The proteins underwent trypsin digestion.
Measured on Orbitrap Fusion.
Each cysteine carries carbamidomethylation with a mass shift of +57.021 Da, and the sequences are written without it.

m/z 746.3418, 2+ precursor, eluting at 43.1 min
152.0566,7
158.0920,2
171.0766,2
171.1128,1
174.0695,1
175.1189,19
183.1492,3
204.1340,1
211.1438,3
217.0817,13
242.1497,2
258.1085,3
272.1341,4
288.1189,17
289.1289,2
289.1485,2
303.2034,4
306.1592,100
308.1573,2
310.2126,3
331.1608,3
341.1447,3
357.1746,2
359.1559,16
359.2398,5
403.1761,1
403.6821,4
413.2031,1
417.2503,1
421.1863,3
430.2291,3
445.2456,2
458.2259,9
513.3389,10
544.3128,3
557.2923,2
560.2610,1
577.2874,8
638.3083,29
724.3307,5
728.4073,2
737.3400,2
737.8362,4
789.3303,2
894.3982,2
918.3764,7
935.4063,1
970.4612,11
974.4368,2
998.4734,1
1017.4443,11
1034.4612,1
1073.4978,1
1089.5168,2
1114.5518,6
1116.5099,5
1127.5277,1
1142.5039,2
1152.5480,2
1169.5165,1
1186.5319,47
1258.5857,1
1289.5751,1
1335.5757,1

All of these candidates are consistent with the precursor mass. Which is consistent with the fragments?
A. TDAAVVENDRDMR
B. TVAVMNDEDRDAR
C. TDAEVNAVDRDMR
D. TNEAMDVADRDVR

A, namely TDAAVVENDRDMR. b and y ions with a match: 14 for A, 1 for B, 8 for C and 1 for D.

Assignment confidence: highly likely
Peak annotations: y1-NH3 (158.09), int(AV) (171.11), y1 (175.12), b2 (217.08), int(AAV) (242.15), int(DAA) (258.11), int(DR) (272.13), b3 (288.12), y2 (306.16), a4 (331.16), b4-H2O (341.14), int(DAAV) (357.17), b4 (359.16), y3-H2O (403.18), y6++ (403.68), y3 (421.19), a5 (430.23), b5 (458.23), b6 (557.29), y4-NH3 (560.26), y4 (577.29), y11++ (638.31), precursor-H2O++ (737.34), precursor-NH3++ (737.84), y6-NH3 (789.33), y7-NH3 (918.38), y7 (935.41), y8-NH3 (1017.44), y8 (1034.46), y9-NH3 (1116.51), b11-NH3 (1169.52), b11 (1186.53), y11-NH3 (1258.59)